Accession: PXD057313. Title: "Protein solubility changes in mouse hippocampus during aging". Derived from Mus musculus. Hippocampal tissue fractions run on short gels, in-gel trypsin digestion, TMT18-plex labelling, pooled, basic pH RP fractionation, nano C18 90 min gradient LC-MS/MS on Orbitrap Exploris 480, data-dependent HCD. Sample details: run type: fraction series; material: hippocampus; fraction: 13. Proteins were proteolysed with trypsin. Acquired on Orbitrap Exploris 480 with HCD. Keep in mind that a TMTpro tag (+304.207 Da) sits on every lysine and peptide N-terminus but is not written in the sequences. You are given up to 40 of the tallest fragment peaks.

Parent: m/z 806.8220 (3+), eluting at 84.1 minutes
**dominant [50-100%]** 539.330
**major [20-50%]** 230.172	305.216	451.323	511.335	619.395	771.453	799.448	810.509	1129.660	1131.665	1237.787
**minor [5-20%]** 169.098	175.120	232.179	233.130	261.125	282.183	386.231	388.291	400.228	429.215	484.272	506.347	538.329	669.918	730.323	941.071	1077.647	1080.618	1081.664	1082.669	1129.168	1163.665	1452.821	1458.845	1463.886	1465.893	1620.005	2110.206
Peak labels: b2 539.330; a2 511.335; b4 799.448; y5^2+ 619.395; tag ion 305.216; y5 1237.787; a4 771.453; y9^2+ 810.509; y1 451.323; PA internal 169.098; b6^2+ 484.272; y9 1620.005; b4^2+ 400.228; PAL internal 282.183; b8-H2O 1163.665; b7 1080.618; PY internal 261.125; y3^2+ 506.347; PY-CO internal 233.130; PYPA internal 429.215; y6^2+ 669.918
Top hit: PHPYPALTPEQKK (very strong)
Elemental formula: C94[13C]21H183N21[15N]6O28
Monoisotopic mass: 2417.4253 Da
Error: +7.8 ppm
Intensity explained: 68%
Backbone bonds with an ion: 7 of 12
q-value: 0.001
Taxon: Mus musculus
Observed mass: 2417.444 Da
Residues the ladder does not order: P1-H2, P3-Y4, P5-A6, P9-E10, Q11-K12